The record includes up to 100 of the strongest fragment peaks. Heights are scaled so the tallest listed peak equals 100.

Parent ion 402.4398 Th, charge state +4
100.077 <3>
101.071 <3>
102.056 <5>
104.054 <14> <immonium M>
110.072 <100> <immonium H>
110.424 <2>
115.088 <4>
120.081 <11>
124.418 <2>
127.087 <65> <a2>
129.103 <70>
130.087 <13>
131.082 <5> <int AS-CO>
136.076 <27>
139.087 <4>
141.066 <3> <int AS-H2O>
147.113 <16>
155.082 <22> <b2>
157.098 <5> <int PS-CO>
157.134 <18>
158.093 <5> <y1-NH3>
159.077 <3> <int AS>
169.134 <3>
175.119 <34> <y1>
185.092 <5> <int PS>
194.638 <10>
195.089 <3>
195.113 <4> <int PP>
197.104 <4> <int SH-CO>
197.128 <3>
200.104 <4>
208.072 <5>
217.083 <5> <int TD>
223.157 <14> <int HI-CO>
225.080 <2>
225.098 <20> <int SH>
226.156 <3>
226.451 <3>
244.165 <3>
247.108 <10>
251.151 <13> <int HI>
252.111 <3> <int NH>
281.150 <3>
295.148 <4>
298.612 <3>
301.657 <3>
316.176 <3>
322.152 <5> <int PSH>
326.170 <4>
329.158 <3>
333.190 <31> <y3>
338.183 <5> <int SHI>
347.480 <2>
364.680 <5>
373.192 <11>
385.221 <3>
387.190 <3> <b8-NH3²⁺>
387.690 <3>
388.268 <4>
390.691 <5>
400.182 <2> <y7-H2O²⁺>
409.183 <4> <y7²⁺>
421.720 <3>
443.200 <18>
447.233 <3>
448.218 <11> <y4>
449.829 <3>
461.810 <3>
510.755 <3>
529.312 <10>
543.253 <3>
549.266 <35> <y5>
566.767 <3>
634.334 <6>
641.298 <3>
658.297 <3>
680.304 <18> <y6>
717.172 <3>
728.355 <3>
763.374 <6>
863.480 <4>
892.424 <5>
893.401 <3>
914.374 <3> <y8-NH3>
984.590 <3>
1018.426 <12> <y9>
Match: GPPSHISNHMTDASR
Confidence in the match: 99%
Molecular formula: C65H103N23O23S
Error: -1.1 ppm
Share of listed intensity explained: 55%
Backbone bonds with an ion: 8 of 14
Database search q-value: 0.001
Protein match: Uncharacterized protein (NCU00420, U9WH02)
Location: 422-436
Taxon: Neurospora crassa
Observed mass: 1605.730 Da
Order taken from the database: G1-P2, P3-I6, S7-N8, A13-S14

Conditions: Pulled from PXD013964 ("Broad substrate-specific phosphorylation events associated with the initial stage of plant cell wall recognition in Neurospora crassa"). Taxon: Neurospora crassa. Experimental condition: strain: FGSC 2489; genotype: wild type; medium: Vogel's salts, pre-grown on 2% sucrose; treatment: cellobiose; dose: 0.5%; time: 2 minute. Digestion of the proteins employed trypsin. Data acquired on Q Exactive.